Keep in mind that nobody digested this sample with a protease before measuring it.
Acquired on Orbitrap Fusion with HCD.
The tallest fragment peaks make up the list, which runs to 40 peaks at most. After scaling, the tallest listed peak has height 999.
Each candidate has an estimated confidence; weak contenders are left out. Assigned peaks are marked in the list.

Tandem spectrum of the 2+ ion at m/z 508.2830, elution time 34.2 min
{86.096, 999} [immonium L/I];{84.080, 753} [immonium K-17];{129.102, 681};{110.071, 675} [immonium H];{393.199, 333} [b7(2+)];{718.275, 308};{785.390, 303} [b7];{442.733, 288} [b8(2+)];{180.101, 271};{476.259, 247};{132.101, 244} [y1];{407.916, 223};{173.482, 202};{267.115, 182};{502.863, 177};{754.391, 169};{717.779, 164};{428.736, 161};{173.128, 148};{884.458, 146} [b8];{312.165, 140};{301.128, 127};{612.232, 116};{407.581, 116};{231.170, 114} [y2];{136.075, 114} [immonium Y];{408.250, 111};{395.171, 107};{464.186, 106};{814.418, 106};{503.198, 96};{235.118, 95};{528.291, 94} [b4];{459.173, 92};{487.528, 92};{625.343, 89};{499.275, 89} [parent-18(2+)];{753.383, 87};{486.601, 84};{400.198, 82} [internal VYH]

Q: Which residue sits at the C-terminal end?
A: L/I = leucine or isoleucine.

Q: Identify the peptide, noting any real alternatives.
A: {"KVYHAGEVL": "near certain, 98%"}